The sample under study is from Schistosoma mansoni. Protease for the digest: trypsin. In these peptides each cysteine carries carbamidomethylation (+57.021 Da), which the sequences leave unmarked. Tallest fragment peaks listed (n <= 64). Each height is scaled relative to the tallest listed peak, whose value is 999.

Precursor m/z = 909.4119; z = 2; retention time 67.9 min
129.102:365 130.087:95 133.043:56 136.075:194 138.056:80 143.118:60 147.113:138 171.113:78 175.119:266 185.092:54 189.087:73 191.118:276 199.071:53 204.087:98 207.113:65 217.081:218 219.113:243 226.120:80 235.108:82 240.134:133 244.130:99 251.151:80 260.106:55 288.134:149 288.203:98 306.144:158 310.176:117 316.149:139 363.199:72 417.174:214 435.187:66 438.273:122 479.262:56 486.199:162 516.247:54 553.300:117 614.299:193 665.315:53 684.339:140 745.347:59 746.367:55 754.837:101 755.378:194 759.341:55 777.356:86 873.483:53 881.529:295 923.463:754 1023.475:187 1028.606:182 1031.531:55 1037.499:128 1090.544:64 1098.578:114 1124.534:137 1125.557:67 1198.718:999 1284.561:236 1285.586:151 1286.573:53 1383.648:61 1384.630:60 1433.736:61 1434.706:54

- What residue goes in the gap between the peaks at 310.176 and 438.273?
  The interval measures 128.097 and matches lysine (K), residue mass 128.095.

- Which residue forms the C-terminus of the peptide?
  That is lysine (K).

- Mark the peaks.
  y1 +K at 147.113, y2 +Y at 310.176, y3 +K at 438.273, y4 +D at 553.300, y5 +M at 684.339, y6 +A at 755.378, y8 +PA at 923.463, y9 +N at 1037.499, y10 +S at 1124.534, y11 +C at 1284.561, y12 +V at 1383.648, b2 +AF at 219.113, b3 +S at 306.144, b4 +E at 435.187, b14(2+) at 754.837, y1-H2O at 129.102, y1-NH3 at 130.087, b3-H2O at 288.134, b4-H2O at 417.174, b5-H2O at 516.247, a2 at 191.118, SE-CO internal at 189.087, SE-H2O internal at 199.071, FS-CO internal at 207.113, SE internal at 217.081, FS internal at 235.108, PAA internal at 240.134, DK internal at 244.130, VC internal at 260.106, SEV internal at 316.149, PAAMD internal at 486.199, PAAMDK internal at 614.299, imm C(cam) at 133.043, imm Y at 136.075

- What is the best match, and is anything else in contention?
  AFSEVCSNPAAMDKYK
ID confidence: 0.99

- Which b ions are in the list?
  b2, b3, b4 and b14.

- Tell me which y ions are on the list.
  y1, y2, y3, y4, y5, y6, y8, y9, y10, y11 and y12.